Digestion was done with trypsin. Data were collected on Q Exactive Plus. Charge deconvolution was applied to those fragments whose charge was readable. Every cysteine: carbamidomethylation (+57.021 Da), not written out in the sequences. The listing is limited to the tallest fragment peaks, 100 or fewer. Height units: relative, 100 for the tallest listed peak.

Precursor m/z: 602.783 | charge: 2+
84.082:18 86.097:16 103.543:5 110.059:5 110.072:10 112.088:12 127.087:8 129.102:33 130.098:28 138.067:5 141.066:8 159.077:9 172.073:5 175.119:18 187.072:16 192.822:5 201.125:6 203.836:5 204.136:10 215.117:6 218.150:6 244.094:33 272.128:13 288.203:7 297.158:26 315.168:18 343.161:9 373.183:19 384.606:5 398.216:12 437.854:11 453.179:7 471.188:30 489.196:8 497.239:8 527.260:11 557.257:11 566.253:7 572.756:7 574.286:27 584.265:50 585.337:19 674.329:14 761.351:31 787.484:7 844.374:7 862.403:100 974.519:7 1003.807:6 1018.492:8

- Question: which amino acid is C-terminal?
  Residue: lysine (K).

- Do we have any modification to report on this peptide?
  Yes. Present: deamidation on N2.

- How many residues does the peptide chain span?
  Number of residues: 12.

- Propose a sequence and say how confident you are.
  AN[+0.9840]GVTSFEGHGK
Probability correct: 0.95
Also possible: none in contention

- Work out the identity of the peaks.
  m/z 84.082: imm K-NH3
m/z 110.072: imm H
m/z 129.102: y1-H2O
m/z 159.077: a2
m/z 187.072: b2
m/z 204.136: y2
m/z 244.094: b3
m/z 315.168: a4
m/z 343.161: b4
m/z 398.216: y4
m/z 527.260: y5
m/z 674.329: y6
m/z 761.351: y7
m/z 862.403: y8
m/z 1018.492: y10

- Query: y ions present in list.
  y2, y4, y5, y6, y7, y8 and y10.